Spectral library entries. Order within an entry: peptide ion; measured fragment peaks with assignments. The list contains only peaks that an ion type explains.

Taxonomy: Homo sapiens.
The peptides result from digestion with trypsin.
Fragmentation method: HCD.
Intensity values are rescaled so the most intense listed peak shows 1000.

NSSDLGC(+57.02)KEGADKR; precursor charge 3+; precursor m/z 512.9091
711.834 ; intensité 331 y(13)++
675.339 ; intensité 83 y(6)+
668.322 ; intensité 497 y(12)++
624.800 ; intensité 253 y(11)++
567.289 ; intensité 154 y(10)++
546.298 ; intensité 106 y(5)+
510.746 ; intensité 413 y(9)++
507.233 ; intensité 260 prec-NH3+++
474.893 ; intensité 92 y(13)+++
303.214 ; intensité 1000 y(2)+
273.653 ; intensité 73 y(5)++
272.087 ; intensité 109 b(3)-NH3+
202.083 ; intensité 279 b(2)+
175.119 ; intensité 443 y(1)+
174.088 ; intensité 291 a(2)+
129.066 ; intensité 107 int GA
102.056 ; intensité 100 imm(E)
101.072 ; intensité 290 int GA-CO
Posterior probability: 99%